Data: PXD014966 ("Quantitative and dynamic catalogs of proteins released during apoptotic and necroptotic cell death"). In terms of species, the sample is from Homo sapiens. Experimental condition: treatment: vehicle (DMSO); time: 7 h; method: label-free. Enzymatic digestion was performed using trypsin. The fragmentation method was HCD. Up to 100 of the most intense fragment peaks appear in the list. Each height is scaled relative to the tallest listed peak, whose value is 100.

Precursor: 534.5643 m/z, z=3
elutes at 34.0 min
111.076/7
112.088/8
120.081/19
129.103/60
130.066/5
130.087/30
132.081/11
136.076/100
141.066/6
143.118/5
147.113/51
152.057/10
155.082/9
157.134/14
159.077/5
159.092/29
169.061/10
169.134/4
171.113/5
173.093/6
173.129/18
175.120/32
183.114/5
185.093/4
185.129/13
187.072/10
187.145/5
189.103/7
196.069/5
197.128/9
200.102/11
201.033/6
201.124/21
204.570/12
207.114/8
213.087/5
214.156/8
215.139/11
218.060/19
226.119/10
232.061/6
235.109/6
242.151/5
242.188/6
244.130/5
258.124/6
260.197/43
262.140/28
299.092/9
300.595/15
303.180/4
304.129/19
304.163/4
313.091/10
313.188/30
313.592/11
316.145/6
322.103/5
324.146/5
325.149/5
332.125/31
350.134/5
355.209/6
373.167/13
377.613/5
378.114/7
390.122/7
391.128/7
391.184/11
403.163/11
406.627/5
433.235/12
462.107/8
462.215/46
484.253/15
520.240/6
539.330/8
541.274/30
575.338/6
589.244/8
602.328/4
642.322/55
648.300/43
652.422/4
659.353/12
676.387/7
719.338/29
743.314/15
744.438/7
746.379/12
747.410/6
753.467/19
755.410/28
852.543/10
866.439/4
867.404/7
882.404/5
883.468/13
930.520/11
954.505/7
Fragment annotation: 147.113 y1, 260.197 y2, 575.338 y5, 676.387 y6, 747.410 y7, 462.107 b3, 313.091 b4++, 377.613 b5++, 129.103 y1-H2O, 130.087 y1-NH3, 242.188 y2-H2O, 659.353 y6-NH3, 112.088 imm(R-NH3), 136.076 imm(Y)
Proposed sequence: HRDYETATLSDIK + an iron(III) ion in place of three protons (+52.911 Da) (site open) 90%
Source protein: Alpha-actinin-4 (ACTN4, O43707)
Position in protein: 438-450
Taxon: Homo sapiens